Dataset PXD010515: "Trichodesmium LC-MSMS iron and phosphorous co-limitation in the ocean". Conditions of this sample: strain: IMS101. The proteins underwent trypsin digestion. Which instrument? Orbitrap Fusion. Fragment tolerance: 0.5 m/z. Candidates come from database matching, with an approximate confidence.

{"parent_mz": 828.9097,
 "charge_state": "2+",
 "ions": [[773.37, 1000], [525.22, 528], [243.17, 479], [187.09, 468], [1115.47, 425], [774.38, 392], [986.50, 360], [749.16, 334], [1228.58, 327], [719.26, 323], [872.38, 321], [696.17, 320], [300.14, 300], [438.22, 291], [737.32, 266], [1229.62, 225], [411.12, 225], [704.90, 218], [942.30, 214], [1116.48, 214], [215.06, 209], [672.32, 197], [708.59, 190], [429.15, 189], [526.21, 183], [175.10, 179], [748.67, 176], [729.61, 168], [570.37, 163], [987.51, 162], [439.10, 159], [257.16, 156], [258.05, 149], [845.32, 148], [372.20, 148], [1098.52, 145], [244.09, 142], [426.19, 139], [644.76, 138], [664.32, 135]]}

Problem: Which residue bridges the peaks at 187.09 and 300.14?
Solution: gap=113.05; residue=leucine or isoleucine (L/I); residue mass=113.08

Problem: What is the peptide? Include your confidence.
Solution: GELELENVTFSYQK
Certainty: 99%

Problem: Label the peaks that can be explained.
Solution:
187.09,b(2)
257.16,y(2)-H2O
300.14,b(3)
411.12,b(4)-H2O
429.15,b(4)
438.22,y(3)
525.22,y(4)
526.21,y(4) isotope
672.32,y(5)
773.37,y(6)
774.38,y(6) isotope
872.38,y(7)
986.50,y(8)
987.51,y(8) isotope
1098.52,y(9)-NH3
1115.47,y(9)
1116.48,y(9) isotope
1228.58,y(10)
1229.62,y(10) isotope

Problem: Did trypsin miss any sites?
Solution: Count: 0.

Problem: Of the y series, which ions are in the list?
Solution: y3, y4, y5, y6, y7, y8, y9 and y10.